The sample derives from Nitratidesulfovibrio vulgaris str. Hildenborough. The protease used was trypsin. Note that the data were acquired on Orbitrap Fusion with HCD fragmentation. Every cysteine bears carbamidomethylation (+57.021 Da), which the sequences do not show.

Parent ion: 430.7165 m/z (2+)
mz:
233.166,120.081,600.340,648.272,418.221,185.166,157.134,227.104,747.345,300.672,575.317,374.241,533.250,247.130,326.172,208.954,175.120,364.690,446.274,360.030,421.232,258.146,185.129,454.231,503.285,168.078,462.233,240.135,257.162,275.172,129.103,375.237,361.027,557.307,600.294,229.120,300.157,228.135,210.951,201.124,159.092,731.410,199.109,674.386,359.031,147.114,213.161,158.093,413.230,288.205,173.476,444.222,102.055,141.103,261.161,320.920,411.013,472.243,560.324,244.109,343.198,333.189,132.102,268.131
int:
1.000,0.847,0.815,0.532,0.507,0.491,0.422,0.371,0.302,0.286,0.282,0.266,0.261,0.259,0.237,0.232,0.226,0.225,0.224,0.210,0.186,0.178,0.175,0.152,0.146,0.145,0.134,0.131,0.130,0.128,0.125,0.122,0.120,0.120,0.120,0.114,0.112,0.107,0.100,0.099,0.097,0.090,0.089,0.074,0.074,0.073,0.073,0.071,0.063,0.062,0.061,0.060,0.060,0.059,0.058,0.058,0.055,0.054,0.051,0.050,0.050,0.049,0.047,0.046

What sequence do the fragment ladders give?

Precursor m/z = 430.7165, charge = 2+, neutral mass = 859.418 Da.

The y series goes from the C-terminus, and its starting value is water plus a proton (19.018):
y1 175.120: +156.102 = R
y3 418.221: +243.101 = possibly D + Q, or E + N, or G + W (order not shown)
y4 533.250: +115.029 = D
y5 648.272: +115.022 = D
y6 747.345: +99.073 = V
Taking the last y ion from MH+ leaves 113.08 = L/I

The steps fix LVDD[gap 243.101]R, where a mass stands for residues that they leave open. L = Leu or Ile.

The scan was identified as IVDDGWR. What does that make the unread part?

243.101 Da is GW, whose residues add up to 243.101.
The whole peptide comes to 859.419 Da, against 859.418 measured.

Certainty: confident
Identified fragments: 648.27 y5, 418.22 y3, 185.17 a2, 747.35 y6, 533.25 y4, 175.12 y1, 159.09 immonium W, 213.16 b2, 158.09 y1-17